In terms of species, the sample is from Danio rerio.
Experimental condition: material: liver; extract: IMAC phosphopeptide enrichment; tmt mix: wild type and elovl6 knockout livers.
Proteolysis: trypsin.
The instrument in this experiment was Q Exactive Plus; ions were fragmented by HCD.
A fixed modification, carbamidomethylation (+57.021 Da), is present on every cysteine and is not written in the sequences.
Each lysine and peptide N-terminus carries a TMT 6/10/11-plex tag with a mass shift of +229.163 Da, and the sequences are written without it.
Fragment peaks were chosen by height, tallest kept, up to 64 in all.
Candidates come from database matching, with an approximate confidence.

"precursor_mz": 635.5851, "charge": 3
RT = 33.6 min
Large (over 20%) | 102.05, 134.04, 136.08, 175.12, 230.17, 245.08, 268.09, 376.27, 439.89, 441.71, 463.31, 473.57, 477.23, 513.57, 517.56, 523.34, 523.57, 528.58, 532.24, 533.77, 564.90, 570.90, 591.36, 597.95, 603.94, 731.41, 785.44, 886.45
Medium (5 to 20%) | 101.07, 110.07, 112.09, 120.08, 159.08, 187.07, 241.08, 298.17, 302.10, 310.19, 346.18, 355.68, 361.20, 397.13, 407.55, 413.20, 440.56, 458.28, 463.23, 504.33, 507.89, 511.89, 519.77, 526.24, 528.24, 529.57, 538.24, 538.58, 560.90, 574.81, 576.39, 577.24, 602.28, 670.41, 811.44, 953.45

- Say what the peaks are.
  134.04 is y1; 458.28 is b2; 298.17 is b3²⁺; 355.68 is b4²⁺; 413.20 is b5²⁺; 441.71 is b6²⁺; 953.45 is b7; 477.23 is b7²⁺; 533.77 is b8²⁺; 245.08 is y2-H2O; 102.05 is imm. E; 110.07 is imm. H; 230.17 is whole tag

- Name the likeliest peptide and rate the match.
  EVHDDGALLS[Phospho]S[Phospho]EED
Confidence in the match: confident, 99%
Other candidates: none found

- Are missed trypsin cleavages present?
  Zero missed sites.

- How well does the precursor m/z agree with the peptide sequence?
  The m/z should be 635.5849 in theory, so the error is +0.3 ppm.